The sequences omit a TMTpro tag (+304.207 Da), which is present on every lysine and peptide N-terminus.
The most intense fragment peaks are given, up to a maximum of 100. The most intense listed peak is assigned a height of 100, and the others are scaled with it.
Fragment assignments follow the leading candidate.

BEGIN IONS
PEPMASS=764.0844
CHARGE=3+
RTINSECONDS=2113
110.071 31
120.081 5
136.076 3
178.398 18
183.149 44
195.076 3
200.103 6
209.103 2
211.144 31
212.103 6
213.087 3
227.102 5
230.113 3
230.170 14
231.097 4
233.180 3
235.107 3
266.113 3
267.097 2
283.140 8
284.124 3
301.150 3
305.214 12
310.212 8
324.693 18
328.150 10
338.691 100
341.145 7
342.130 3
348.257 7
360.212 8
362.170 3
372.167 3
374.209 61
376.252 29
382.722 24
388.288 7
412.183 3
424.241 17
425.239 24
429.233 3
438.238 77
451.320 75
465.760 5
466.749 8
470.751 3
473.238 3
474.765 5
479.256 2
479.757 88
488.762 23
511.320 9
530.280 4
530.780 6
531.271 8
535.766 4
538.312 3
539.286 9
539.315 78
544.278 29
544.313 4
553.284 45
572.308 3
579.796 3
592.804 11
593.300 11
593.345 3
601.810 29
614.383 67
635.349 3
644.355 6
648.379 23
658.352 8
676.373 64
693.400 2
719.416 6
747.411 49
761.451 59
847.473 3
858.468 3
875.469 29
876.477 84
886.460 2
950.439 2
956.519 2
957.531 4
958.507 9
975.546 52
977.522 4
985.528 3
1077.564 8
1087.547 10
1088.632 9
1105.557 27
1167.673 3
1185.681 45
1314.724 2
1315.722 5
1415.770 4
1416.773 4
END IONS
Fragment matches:
110.071	imm. H
120.081	imm. F
136.076	imm. Y
183.149	int(PI-CO)
200.103	int(AQ)
209.103	int(HA)
211.144	int(PI)
212.103	int(QT-H2O)
213.087	int(TE-H2O)
227.102	int(EP)
230.113	int(QT)
231.097	int(TE)
283.140	int(AQT-H2O)
301.150	int(AQT)
305.214	intact tag
310.212	int(PIV)
328.150	int(TEP)
338.691	b3^2
348.257	a1
362.170	int(VDF)
372.167	int(YHA)
374.209	b4^2
376.252	b1
425.239	int(PIVD)
429.233	b5-H2O^2
438.238	b5^2
451.320	y1
479.757	b6-H2O^2
488.762	b6^2
511.320	a2
539.315	b2
544.278	b7-H2O^2
553.284	b7^2
572.308	int(PIVDF)
592.804	b8-H2O^2
593.300	b8-NH3^2
593.345	y7^2
601.810	b8^2
614.383	y2
648.379	a3
658.352	b9^2
676.373	b3
719.416	a4
747.411	b4
761.451	y3
847.473	a5
858.468	y4-H2O
875.469	b5
876.477	y4
957.531	y5-H2O
958.507	b6-H2O
975.546	y5
1077.564	a7
1087.547	b7-H2O
1088.632	y6
1105.557	b7
1167.673	y7-H2O
1185.681	y7
1314.724	y8
1415.770	y9
1416.773	y9 13C
Best match: AYHAQTEPIVDFYK
Confidence: 99%
Formula: C95[13C]14H162N20[15N]4O29; Cleavages seen: 13 of 13; Taxon: Saccharomyces cerevisiae; Measured neutral mass: 2289.231 Da; Peptide ends: one end was not made by the enzyme

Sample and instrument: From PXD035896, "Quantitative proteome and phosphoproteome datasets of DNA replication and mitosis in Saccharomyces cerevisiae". This sample is of Saccharomyces cerevisiae origin. Experimental condition: strain: W303; material: cells; genotype: wild type; medium: YEPD (yeast extract, peptone, glucose); method: TMT isobaric labelling. Enzymatic digestion was performed using trypsin. Ions fragmented via HCD.